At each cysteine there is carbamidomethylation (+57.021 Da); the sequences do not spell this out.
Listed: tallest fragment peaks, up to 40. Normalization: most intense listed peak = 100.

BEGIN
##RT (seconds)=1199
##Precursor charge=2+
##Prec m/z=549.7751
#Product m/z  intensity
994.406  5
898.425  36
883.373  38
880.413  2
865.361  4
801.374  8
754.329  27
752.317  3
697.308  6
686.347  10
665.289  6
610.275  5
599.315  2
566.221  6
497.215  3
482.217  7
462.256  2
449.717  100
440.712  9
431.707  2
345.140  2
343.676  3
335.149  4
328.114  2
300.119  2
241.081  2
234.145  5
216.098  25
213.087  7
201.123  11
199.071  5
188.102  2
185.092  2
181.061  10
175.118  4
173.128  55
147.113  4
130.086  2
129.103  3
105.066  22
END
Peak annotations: 147.113 -> y1, 234.145 -> y2, 462.256 -> y4, 599.315 -> y5, 686.347 -> y6, 343.676 -> y6++, 801.374 -> y7, 898.425 -> y8, 449.717 -> y8++, 201.123 -> b2, 129.103 -> y1-H2O, 130.086 -> y1-NH3, 880.413 -> y8-H2O, 440.712 -> y8-H2O++, 173.128 -> a2, 185.092 -> PD-CO internal, 213.087 -> PD internal, 300.119 -> PDS internal, 566.221 -> PDSHE internal, 665.289 -> PDSHEV internal
Candidate peptides:
1. SLPDSHEVSK | 0.99
Molecular formula: C46H75N13O18; Precursor mass error: +0.3 ppm; Explained intensity: 61%; Bond coverage: 7 of 9; From protein: Beta-adaptin-like protein (AXG93_1200s1350, A0A176WKW5); Neutral mass: 1097.536 Da; Order not fixed by the main ion series: S1-L2, E7-V8

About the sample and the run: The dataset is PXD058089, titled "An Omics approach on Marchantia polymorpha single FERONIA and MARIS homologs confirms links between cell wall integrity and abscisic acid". Species sampled: Marchantia polymorpha. Sample conditions: run type: fraction series; material: thallus with rhizoids; pooled conditions: Tak-1, Tak-2, Mpfer-1, Mpmri-1; extract: strong cation exchange fractionation; fraction: SCX fraction 6. Proteins were digested with trypsin. Instrument: Q Exactive Plus (fragmentation by HCD).